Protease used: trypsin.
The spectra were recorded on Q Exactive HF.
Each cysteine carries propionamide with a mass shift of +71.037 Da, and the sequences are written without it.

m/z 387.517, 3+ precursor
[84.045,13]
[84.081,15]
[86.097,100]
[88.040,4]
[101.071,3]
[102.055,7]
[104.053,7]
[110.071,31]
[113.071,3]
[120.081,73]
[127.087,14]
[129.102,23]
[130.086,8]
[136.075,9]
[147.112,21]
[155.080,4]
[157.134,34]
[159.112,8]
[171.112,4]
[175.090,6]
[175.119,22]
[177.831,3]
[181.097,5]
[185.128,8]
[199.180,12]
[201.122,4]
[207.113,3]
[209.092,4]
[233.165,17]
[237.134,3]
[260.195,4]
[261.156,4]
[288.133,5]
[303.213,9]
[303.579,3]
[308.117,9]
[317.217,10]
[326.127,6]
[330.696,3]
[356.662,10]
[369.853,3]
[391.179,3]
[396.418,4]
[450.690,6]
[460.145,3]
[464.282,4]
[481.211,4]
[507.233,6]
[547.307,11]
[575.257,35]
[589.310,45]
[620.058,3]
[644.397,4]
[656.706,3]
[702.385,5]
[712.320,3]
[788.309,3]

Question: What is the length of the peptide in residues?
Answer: Residues: 9.

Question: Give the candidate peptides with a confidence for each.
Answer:
- FLGMHPCER: 0.99

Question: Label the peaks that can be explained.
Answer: 86.10: imm L/I, 120.08: imm F, 575.26: y4, 110.07: imm H, 175.12: y1, 233.17: a2, 84.05: imm E-H2O, 356.66: y5 2+, 102.06: imm E, 104.05: imm M, 450.69: y7 2+, 326.13: internal-GMH, 507.23: y8 2+, 288.13: y4 2+, 261.16: b2, 171.11: internal-LG, 712.32: y5

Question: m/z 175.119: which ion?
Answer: Ion: y1. m/z: 175.119. Corresponds to the last residue (R), charge 1+.